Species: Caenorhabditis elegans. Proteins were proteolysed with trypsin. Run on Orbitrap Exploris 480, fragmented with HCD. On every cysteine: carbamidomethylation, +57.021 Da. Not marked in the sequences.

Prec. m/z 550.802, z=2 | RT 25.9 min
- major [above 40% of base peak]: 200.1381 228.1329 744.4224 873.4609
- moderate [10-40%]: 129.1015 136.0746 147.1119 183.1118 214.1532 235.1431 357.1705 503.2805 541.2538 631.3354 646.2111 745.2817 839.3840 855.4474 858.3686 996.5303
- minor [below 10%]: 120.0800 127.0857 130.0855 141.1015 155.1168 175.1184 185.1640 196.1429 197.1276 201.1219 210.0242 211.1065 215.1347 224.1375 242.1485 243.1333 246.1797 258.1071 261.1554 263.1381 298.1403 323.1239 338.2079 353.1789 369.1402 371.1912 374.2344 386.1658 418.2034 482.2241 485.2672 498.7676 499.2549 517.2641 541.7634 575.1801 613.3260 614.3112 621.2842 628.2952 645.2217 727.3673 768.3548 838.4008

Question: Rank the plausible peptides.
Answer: NLELQEQVK
Probability correct: 0.99

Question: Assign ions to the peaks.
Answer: y1-H2O = 129.1015 | y1-NH3 = 130.0855 | y1 = 147.1119 | a2 = 200.1381 | b2-NH3 = 211.1065 | LQ-CO internal = 214.1532 | b2 = 228.1329 | LQ internal = 242.1485 | y4-H2O²⁺ = 243.1333 | y2 = 246.1797 | QE internal = 258.1071 | ELQ-H2O internal = 353.1789 | b3 = 357.1705 | ELQ internal = 371.1912 | y3 = 374.2344 | QEQ internal = 386.1658 | y4-H2O = 485.2672 | y4 = 503.2805 | y5-H2O = 613.3260 | y5-NH3 = 614.3112 | y5 = 631.3354 | b6 = 727.3673 | y6 = 744.4224 | b7-NH3 = 838.4008 | y7-H2O = 855.4474 | y7 = 873.4609

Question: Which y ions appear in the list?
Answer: y1, y2, y3, y4, y5, y6 and y7.